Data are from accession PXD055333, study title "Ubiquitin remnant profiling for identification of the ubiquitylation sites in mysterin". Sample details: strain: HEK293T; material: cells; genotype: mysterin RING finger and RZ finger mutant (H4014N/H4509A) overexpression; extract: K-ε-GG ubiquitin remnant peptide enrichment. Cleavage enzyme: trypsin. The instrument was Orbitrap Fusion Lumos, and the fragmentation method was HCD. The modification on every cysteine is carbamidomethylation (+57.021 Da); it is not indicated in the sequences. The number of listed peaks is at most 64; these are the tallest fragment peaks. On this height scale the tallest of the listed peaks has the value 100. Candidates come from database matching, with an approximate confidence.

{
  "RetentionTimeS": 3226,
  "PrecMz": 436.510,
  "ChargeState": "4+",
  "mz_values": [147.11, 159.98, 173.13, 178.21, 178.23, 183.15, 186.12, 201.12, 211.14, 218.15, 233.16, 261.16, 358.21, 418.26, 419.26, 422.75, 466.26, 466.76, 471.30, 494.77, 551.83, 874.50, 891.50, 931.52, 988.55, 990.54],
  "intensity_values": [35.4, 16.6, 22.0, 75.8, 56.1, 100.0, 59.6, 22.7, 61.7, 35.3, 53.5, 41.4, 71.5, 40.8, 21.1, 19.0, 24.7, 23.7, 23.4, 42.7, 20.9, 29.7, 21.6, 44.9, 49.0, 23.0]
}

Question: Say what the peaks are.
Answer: 147.11 [y(1)+], 218.15 [y(2)+], 418.26 [y(4)+], 891.50 [y(8)+], 988.55 [y(9)+], 494.77 [y(9)++], 211.14 [b(2)+], 358.21 [b(3)+], 471.30 [b(4)+], 201.12 [y(2)-NH3+], 183.15 [a(2)+], 186.12 [internal GK], 233.16 [internal LF-CO], 261.16 [internal LF]

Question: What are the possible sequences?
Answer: PLFLVGKPGSSK(+114.04)SLAK [very strong, 98%]

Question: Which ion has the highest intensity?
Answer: Peak at m/z 183.15, assigned a(2)+: the first 2 residues (PL), charge 1+, minus CO.

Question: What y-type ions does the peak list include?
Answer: y1, y2, y4, y8 and y9.

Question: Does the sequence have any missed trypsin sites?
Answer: No missed sites.